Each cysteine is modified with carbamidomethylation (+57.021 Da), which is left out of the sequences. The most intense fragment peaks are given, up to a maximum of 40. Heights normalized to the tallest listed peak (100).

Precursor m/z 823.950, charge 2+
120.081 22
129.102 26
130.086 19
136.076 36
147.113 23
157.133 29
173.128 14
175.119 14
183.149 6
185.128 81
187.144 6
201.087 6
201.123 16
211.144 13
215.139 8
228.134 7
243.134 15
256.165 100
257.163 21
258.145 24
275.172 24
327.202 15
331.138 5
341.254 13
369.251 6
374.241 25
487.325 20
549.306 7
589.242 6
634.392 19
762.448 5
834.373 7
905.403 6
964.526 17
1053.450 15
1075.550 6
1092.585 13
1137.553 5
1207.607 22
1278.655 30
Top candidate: LAALADQW[Oxidation]QFLVQK (90%)
Formula: C77H119N19O21
Monoisotopic mass: 1645.8828 Da
Backbone bonds with an ion: 12 of 13
Source protein: Spectrin alpha chain, non-erythrocytic 1 (Sptan1, P16546)
Location: 1633-1646
Taxon: Mus musculus
Precursor neutral mass: 1645.885 Da
Marked peaks: y1 = 147.113, y2 = 275.172, y3 = 374.241, y4 = 487.325, y5 = 634.392, y6 = 762.448, y7 = 964.526, y8 = 1092.585, y9 = 1207.607, y10 = 1278.655, b2 = 185.128, b3 = 256.165, b4 = 369.251, y1-H2O = 129.102, y1-NH3 = 130.086, y2-H2O = 257.163, y2-NH3 = 258.145, y8-NH3 = 1075.550, a2 = 157.133, a4 = 341.254, int. VQ = 228.134, int. AALA = 327.202, int. QW[Oxidation] = 331.138, imm. F = 120.081

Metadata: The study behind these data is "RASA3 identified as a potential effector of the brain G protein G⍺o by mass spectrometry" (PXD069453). Biological source: Mus musculus. Sample conditions: material: whole brain lysate immunoprecipitate; treatment: anti-Gαo IP, GDP; dose: 100 µM nucleotide; extract: gel plug in-gel tryptic digest. Digestion enzyme: trypsin. Run on Q Exactive Plus, fragmented with HCD.